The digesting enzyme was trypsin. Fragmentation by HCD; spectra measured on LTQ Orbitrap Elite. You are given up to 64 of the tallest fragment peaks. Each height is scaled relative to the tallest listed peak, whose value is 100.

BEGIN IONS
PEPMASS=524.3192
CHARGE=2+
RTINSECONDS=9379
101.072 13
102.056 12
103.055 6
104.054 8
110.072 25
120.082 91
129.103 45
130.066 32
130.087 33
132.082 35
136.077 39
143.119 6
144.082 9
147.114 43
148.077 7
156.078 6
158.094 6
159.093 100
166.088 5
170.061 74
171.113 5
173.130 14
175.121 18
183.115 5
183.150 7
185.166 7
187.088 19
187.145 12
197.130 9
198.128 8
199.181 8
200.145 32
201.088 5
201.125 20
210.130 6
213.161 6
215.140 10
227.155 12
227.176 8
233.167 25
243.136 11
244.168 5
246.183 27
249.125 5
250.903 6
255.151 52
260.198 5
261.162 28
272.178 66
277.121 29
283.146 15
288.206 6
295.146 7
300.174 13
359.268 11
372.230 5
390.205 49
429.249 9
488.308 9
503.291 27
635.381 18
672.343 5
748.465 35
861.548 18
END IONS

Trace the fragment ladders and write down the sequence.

From precursor m/z 524.3192 and charge 2+, the neutral mass comes to 1046.624 Da.

y ladder, read from the C-terminal end, beginning with water plus a proton (19.018):
y1 147.114: +128.096 = K
y2 246.183: +99.069 = V
y3 359.268: +113.085 = L/I
y4 488.308: +129.040 = E
y5 635.381: +147.073 = F
y6 748.465: +113.084 = L/I
y7 861.548: +113.083 = L/I
Final y -> MH+: 186.08 = W

WLLFELVK is the matched peptide, and its calculated mass is 1046.616 Da. These steps cannot tell L from I.

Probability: 0.99
Matched peaks:
m/z 102.056: imm(E)
m/z 120.082: imm(F)
m/z 129.103: y(1)-H2O
m/z 130.087: y(1)-NH3
m/z 147.114: y(1)
m/z 159.093: imm(W)
m/z 246.183: y(2)
m/z 272.178: a(2)
m/z 300.174: b(2)
m/z 359.268: y(3)
m/z 390.205: int LFE
m/z 488.308: y(4)
m/z 503.291: int LLFE
m/z 635.381: y(5)
m/z 748.465: y(6)
m/z 861.548: y(7)